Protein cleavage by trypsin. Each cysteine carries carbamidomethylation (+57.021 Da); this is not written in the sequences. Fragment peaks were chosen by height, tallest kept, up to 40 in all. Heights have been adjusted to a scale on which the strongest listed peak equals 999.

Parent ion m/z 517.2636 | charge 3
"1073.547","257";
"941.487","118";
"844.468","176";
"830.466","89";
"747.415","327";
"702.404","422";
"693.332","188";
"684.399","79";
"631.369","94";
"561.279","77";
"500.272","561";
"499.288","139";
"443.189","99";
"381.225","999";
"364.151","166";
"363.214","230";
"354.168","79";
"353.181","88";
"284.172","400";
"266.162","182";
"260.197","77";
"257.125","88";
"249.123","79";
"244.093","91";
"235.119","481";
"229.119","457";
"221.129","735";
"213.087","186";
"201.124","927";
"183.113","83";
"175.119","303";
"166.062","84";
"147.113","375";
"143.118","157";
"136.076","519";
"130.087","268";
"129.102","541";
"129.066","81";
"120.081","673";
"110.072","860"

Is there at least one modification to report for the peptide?
No, none.

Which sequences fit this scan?
VETFDQQALHPHK
Assignment confidence: 0.99

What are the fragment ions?
H immonium at 110.072; F immonium at 120.081; y1-H2O at 129.102; y1-NH3 at 130.087; y1 at 147.113; a2 at 201.124; TF-CO internal at 221.129; b2 at 229.119; HP internal at 235.119; DQ internal at 244.093; TF internal at 249.123; QQ internal at 257.125; y2-H2O at 266.162; y2 at 284.172; y3-H2O at 363.214; TFD internal at 364.151; y3 at 381.225; DQQA internal at 443.189; y4-H2O at 500.272; y5 at 631.369; b12-H2O(2+) at 693.332; y6 at 702.404; y7 at 830.466; y8-NH3 at 941.487; y9 at 1073.547

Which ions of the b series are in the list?
b2.

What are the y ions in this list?
y1, y2, y3, y5, y6, y7 and y9.